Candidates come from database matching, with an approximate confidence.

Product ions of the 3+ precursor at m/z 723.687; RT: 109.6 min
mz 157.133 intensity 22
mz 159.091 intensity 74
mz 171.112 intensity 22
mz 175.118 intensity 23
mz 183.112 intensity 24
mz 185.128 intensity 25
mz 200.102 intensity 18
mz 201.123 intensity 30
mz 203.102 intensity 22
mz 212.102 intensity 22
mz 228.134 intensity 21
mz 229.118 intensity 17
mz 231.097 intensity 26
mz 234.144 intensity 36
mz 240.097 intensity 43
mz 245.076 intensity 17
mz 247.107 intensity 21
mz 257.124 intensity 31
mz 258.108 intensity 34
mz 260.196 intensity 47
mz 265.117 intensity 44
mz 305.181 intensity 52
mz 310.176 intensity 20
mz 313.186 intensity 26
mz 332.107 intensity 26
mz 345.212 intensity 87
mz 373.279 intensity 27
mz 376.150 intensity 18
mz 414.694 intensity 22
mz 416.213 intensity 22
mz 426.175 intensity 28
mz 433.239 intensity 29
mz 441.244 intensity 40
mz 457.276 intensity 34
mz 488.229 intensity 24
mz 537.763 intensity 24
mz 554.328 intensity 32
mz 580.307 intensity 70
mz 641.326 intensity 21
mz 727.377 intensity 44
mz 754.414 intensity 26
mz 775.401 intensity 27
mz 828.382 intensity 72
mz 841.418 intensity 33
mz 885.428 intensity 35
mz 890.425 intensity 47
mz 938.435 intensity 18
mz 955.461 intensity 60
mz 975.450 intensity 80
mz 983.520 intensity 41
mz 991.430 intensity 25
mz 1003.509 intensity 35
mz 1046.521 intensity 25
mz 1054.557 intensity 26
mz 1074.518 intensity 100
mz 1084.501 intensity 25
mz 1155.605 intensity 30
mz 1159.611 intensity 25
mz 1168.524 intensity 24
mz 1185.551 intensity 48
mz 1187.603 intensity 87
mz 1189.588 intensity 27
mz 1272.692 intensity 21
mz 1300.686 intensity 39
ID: LAQQISDEVTENNFFQASK
Estimated probability: 0.99
Modified residues: none
Elemental formula: C94H145N25O34
Calculated mass: 2168.0386 Da
Protein's organism: Sparus aurata
Observed mass: 2168.039 Da
Residues whose order the peaks leave open: L1-A2, S6-E8, S18-K19
Ion assignments: 234.144 = y2 +SK | 305.181 = y3 +A | 433.239 = y4 +Q | 580.307 = y5 +F | 727.377 = y6 +F | 841.418 = y7 +N | 955.461 = y8 +N | 1084.501 = y9 +E | 1185.551 = y10 +T | 185.128 = b2 +LA | 313.186 = b3 +Q | 441.244 = b4 +Q | 554.328 = b5 +I | 885.428 = b8 +SDE | 416.213 = y4-NH3 | 938.435 = y8-NH3 | 1168.524 = y10-NH3 | 157.133 = a2 | 332.107 = SDE internal
Looks chimeric with: EYTATQLMSLYK, charge 2, m/z 724.36; its peaks: 310.176 = y2 | 641.326 = y5 | 754.414 = y6 | 983.520 = y8 | 1054.557 = y9 | 1155.605 = y10

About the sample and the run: The sample was taken from Sparus aurata. The proteins had been digested by trypsin. The peptides were measured on Q Exactive.